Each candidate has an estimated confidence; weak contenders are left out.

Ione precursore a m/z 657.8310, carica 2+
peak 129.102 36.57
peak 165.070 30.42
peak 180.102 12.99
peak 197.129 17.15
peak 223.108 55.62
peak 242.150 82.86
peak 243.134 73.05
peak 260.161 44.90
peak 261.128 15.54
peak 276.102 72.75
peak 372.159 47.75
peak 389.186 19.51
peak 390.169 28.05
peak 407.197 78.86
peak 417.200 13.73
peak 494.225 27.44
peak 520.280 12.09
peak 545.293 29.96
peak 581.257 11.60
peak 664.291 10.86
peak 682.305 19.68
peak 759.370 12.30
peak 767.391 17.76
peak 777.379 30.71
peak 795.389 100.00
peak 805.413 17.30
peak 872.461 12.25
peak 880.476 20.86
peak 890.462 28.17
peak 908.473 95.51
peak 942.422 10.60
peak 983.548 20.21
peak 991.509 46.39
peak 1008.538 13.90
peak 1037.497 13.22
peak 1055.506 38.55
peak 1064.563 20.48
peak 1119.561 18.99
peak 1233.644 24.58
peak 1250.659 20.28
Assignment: SYKDSTLIM[Oxidation]QL
Confidence: confident, 99%
Chemical formula: C57H95N13O20S; Bonds covered: 7 of 10; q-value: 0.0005; Measured neutral mass: 1313.647 Da; Residues the ladder does not order: S1-Y2, K3-D4, Q10-L11
Identified fragments: 223.108 a2; 242.150 y2-18; 243.134 y2-17; 260.161 y2; 261.128 int(IM[Oxidation]); 276.102 int(M[Oxidation]Q); 389.186 y3-18; 390.169 y3-17; 407.197 y3; 417.200 int(DSTL); 494.225 b4; 520.280 y4; 581.257 b5; 664.291 b6-18; 682.305 b6; 767.391 a7; 777.379 b7-18; 795.389 b7; 880.476 a8; 890.462 b8-18; 908.473 b8; 991.509 b9-64; 1037.497 b9-18; 1055.506 b9; 1064.563 y9

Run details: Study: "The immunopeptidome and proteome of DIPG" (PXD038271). Sample: Homo sapiens. Conditions of this sample: strain: SU-DIPG35; material: cultured cells; health: diffuse intrinsic pontine glioma; medium: tumor stem medium; extract: HLA-A2 peptide pull-down (BB7.2); method: Q Exactive Plus, nanoLC-MS/MS DDA. Digestion: none; peptides measured without protease treatment.